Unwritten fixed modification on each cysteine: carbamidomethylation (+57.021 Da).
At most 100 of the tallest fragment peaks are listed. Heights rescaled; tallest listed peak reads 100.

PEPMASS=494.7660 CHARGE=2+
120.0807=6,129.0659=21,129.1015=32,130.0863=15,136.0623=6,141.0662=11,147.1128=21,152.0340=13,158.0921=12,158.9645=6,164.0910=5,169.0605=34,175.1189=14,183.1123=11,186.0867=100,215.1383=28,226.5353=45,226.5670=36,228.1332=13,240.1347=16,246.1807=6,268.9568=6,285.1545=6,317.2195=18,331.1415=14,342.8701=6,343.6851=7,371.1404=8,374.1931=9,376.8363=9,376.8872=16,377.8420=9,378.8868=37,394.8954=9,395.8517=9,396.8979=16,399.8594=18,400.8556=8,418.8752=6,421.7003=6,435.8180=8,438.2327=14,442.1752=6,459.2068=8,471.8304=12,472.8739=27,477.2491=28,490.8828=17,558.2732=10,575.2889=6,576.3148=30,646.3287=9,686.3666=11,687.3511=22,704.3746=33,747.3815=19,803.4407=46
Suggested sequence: GQVQVCAVK
Certainty: secure, 99%
Modifications: only the fixed ones; Formula: C41H73N13O13S; Monoisotopic mass: 987.5172 Da; Explained intensity: 43%; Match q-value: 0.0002; Observed mass: 987.517 Da
Annotation: 147.1128 y1, 246.1807 y2, 317.2195 y3, 477.2491 y4, 576.3148 y5, 704.3746 y6, 803.4407 y7, 186.0867 b2, 285.1545 b3, 129.1015 y1-H2O, 130.0863 y1-NH3, 687.3511 y6-NH3, 169.0605 b2-NH3, 158.0921 a2, 331.1415 int VCA
Likely co-fragmented peptide: ELTAHFSGK (2+, m/z 495.26): 438.2327 y4, 575.2889 y5, 646.3287 y6, 747.3815 y7

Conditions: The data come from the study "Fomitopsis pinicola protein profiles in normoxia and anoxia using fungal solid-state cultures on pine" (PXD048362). The sample was taken from Fomitopsis pinicola. Peptides were produced with trypsin as the protease. Which instrument? Orbitrap Exploris 480.